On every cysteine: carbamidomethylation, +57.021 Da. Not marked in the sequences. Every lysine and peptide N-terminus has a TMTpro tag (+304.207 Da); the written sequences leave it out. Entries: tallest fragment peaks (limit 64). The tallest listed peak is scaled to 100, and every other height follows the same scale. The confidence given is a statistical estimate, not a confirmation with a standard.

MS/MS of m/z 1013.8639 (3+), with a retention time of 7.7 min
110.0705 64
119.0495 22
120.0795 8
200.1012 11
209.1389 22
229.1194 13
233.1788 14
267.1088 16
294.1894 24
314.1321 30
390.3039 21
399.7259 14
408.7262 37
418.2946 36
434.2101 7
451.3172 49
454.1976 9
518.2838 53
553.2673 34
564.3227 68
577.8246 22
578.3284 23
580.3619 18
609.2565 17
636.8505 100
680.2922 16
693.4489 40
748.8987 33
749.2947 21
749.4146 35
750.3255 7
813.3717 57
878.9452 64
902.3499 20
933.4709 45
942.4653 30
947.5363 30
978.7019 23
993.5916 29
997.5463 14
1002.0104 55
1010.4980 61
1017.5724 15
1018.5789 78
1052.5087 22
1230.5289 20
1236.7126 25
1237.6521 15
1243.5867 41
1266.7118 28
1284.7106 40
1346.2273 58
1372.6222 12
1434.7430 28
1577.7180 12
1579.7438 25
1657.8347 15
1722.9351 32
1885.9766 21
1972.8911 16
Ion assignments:
* 451.3172 = y1+ +K
* 580.3619 = y2+ +E
* 693.4489 = y3+ +L
* 993.5916 = y6+ +TQA
* 1284.7106 = y8+ +QY
* 947.5363 = b7+
* 1018.5789 = b8+ +A
* 578.3284 = b9++ +H
* 749.4146 = b12++ +VEN
* 942.4653 = b15++ +EEQ
* 1266.7118 = y8-H2O+
* 1236.7126 = b10-H2O+
* 933.4709 = b15-H2O++
* 110.0705 = H immonium
Sequence: AINSSGLAHVENEEQYTQALEK (90%)
Modifications: only the fixed ones
Elemental formula: C119[13C]14H213N31[15N]4O45
Error: -3.5 ppm
Matched intensity: 29%
Bonds covered: 10 of 21
Organism: Homo sapiens
Neutral mass: 3038.570 Da
Order not fixed by the main ion series: A1-L7, V10-N12, T17-A19

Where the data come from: Organism(s): Homo sapiens. The sample: run type: fraction series; material: spinal cord tissue; extract: high-pH reversed-phase peptide fraction; fraction: 62. Proteolysis was carried out with trypsin. The measurements used Orbitrap Astral as the mass spectrometer and HCD for fragmentation.